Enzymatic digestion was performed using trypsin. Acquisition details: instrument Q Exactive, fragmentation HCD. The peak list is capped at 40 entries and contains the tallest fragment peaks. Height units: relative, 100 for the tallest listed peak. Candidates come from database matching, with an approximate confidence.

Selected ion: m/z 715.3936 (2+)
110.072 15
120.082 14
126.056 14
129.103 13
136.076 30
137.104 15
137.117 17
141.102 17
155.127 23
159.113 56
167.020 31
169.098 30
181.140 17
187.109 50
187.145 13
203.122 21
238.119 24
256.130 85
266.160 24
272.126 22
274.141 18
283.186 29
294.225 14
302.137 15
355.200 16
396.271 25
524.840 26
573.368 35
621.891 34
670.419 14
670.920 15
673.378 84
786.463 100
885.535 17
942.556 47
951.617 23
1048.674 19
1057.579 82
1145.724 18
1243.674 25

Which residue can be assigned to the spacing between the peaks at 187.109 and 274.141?
The spacing of 87.032 matches serine (S), whose residue mass is 87.032.

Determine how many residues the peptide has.
14 amino acid residues.

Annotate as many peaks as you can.
155.127 -> y1, 283.186 -> y2, 396.271 -> y3, 673.378 -> y6, 786.463 -> y7, 885.535 -> y8, 942.556 -> y9, 1057.579 -> y10, 1243.674 -> y12, 187.109 -> b2, 274.141 -> b3, 137.117 -> y1-H2O, 266.160 -> y2-NH3, 169.098 -> b2-H2O, 256.130 -> b3-H2O, 355.200 -> b4-H2O, 159.113 -> a2, 272.126 -> VDG internal, 302.137 -> SVD internal, 136.076 -> immonium Y

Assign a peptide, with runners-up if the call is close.
VSSVDGVLGGYIQK(+8) [0.99]

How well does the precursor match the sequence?
Theory gives m/z 715.3925; the error is then +1.6 ppm.

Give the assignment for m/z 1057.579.
It is y10 at m/z 1057.579: the last 10 residues (DGVLGGYIQK), charge 1+.

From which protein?
Retinoblastoma-associated protein (RB1, P06400), residues 81 to 94.

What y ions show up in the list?
y1, y2, y3, y6, y7, y8, y9, y10 and y12.